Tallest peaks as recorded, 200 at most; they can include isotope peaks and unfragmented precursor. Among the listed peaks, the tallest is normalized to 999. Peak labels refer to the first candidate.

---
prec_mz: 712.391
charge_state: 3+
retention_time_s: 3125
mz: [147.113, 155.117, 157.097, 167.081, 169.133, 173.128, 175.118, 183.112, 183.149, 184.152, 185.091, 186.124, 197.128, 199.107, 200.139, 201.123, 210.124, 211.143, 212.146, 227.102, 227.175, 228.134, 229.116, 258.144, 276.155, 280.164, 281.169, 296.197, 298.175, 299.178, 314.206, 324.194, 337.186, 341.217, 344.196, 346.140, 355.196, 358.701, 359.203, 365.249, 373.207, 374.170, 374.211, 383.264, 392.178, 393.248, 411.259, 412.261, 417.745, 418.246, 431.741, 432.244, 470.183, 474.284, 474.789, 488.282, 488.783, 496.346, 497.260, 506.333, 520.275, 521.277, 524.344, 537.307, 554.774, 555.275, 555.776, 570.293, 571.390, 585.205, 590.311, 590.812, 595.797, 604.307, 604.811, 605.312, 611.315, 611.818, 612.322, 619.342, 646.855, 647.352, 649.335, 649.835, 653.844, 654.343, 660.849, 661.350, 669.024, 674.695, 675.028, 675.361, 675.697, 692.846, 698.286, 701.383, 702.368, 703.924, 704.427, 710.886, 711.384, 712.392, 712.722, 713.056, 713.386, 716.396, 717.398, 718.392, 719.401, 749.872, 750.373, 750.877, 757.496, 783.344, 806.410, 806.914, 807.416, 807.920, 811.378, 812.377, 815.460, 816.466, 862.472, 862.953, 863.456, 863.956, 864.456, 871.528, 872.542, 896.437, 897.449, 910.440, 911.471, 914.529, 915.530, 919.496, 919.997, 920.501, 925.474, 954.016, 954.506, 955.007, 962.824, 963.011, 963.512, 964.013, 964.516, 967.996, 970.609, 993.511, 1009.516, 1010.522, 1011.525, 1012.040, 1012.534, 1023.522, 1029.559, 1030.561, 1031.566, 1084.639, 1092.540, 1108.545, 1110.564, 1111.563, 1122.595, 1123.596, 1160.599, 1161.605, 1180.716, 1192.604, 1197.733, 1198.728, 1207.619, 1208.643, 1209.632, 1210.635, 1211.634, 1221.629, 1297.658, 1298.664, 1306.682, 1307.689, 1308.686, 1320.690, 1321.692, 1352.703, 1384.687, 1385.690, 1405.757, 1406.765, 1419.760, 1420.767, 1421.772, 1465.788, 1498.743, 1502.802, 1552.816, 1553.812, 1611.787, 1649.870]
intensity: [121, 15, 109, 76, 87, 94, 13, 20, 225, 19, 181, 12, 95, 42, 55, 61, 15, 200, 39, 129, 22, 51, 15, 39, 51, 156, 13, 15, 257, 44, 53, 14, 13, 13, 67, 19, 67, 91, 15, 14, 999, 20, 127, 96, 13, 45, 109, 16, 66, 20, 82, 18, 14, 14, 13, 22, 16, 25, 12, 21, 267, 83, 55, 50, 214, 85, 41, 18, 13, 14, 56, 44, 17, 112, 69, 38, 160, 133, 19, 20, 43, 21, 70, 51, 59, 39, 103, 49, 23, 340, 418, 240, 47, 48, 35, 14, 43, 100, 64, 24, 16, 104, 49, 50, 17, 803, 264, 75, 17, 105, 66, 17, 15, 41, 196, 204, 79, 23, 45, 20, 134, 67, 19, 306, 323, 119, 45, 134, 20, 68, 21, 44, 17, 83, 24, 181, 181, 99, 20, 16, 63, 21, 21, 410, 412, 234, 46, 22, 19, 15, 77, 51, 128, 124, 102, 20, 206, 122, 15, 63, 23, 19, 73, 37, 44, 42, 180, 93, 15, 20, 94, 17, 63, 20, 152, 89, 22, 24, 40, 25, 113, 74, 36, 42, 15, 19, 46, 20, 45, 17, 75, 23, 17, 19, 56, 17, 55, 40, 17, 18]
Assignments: 147.113 is y1 +K; 276.155 is y2 +E; 373.207 is y3 +P; 520.275 is y4 +F; 619.342 is y5 +V; 716.396 is y6 +P; 358.701 is y6^2; 815.460 is y7 +V; 914.529 is y8 +V; 1029.559 is y9 +D; 1160.599 is y10 +M; 1297.658 is y11 +H; 649.335 is y11^2; 1384.687 is y12 +S; 692.846 is y12^2; 1498.743 is y13 +N; 749.872 is y13^2; 806.410 is y14^2 +L; 862.953 is y15^2 +L; 919.496 is y16^2 +I; 963.011 is y17^2 +S; 1011.525 is y18^2 +P; 674.695 is y18^3; 211.143 is b2 +LP; 298.175 is b3 +S; 411.259 is b4 +I; 524.344 is b5 +L; 488.282 is b9^2; 1221.629 is b11 +MD; 611.315 is b11^2; 1320.690 is b12 +V; 660.849 is b12^2; 1419.760 is b13 +V; 258.144 is y2-18; 355.196 is y3-18; 954.016 is y17-18^2; 954.506 is y17-17^2; 280.164 is b3-18; 393.248 is b4-18; 506.333 is b5-18; 701.383 is b13-18^2; 183.149 is a2; 383.264 is a4; 496.346 is a5; 712.392 is prec^3; 157.097 is PS-28 internal; 167.081 is PS-18 internal; 169.133 is VP-28 internal; 173.128 is SI-28 internal; 183.112 is SI-18 internal; 185.091 is PS internal; 197.128 is VP internal; 199.107 is PE-28 internal; 200.139 is LN-28 internal; 201.123 is SI internal; 227.102 is PE internal; 227.175 is IL internal; 228.134 is LN internal; 296.197 is VVP internal; 314.206 is SIL internal; 341.217 is LLN internal; 344.196 is PVF internal; 346.140 is MDV internal; 374.170 is FPE internal; 470.183 is NSHM internal; 570.293 is PVFPE internal; 184.152 is a2 13C; 212.146 is b2 13C; 281.169 is b3-18 13C; 299.178 is b3 13C; 359.203 is y6^2 13C; 374.211 is y3 13C; 412.261 is b4 13C; 488.783 is b9^2 13C; 521.277 is y4 13C; 611.818 is b11^2 13C; 612.322 is b11^2 13C2; 649.835 is y11^2 13C; 661.350 is b12^2 13C; 675.028 is y18^3 13C; 675.361 is y18^3 13C2; 675.697 is y18^3 13C3; 712.722 is prec^3 13C; 713.056 is prec^3 13C2; 713.386 is prec^3 13C3; 717.398 is y6 13C; 750.373 is y13^2 13C; 750.877 is y13^2 13C2; 806.914 is y14^2 13C; 807.416 is y14^2 13C2; 807.920 is y14^2 13C3; 816.466 is y7 13C; 863.456 is y15^2 13C; 863.956 is y15^2 13C2; 864.456 is y15^2 13C3; 915.530 is y8 13C; 919.997 is y16^2 13C; 920.501 is y16^2 13C2; 955.007 is y17-17^2 13C; 963.512 is y17^2 13C; 964.013 is y17^2 13C2; 964.516 is y17^2 13C3; 1030.561 is y9 13C; 1031.566 is y9 13C2; 1161.605 is y10 13C; 1298.664 is y11 13C; 1321.692 is b12 13C; 1385.690 is y12 13C; 1420.767 is b13 13C; 1421.772 is b13 13C2
Likeliest peptide: LPSILLNSHMDVVPVFPEK (prob. 99%)
Formula: C99H159N23O27S; Calculated monoisotopic mass: 2134.1496 Da; Explained intensity: 76%; Stretches of unproven order: none

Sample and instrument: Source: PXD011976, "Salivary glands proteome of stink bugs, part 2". This sample is of Nezara viridula origin. Experimental condition: material: salivary glands; sex and stage: mature female; extract: soluble protein extract, trypsin digest. Proteins were subjected to digestion with trypsin. Run on Q Exactive Plus.